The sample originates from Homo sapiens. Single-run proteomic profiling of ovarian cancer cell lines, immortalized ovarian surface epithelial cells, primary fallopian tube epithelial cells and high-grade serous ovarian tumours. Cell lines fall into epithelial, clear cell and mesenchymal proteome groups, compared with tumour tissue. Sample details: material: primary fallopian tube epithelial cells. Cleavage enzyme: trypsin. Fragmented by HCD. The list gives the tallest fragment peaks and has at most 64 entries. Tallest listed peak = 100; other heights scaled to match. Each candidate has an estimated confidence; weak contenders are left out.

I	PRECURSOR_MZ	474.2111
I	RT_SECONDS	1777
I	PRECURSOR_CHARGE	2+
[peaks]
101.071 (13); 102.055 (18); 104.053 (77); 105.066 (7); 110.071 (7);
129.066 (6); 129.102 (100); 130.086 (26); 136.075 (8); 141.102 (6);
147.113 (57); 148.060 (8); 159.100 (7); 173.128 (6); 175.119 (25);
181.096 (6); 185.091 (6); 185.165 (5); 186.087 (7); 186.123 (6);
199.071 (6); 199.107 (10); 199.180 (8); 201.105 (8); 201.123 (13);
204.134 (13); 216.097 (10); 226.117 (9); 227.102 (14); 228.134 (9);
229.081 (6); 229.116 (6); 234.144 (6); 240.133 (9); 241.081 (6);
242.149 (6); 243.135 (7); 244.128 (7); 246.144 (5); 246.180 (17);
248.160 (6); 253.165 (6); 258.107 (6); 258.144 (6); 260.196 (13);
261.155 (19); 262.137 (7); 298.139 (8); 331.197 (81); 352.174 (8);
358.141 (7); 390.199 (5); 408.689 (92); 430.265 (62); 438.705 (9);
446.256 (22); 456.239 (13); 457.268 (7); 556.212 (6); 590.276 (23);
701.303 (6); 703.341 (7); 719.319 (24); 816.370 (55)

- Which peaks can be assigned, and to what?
  102.055: imm. E
104.053: imm. M
129.102: y1-H2O
130.086: y1-NH3
147.113: y1
201.105: a2
244.128: y2-NH3
261.155: y2
298.139: internal-PEA
358.141: b3
390.199: y3
408.689: y7++
590.276: y5
701.303: y6-H2O
719.319: y6
816.370: y7

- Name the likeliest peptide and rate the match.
  MPEAEENK (secure)

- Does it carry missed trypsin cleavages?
  It has none.

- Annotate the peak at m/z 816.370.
  m/z 816.370 is labelled y7, which refers to the last 7 residues (PEAEENK), charge 1+.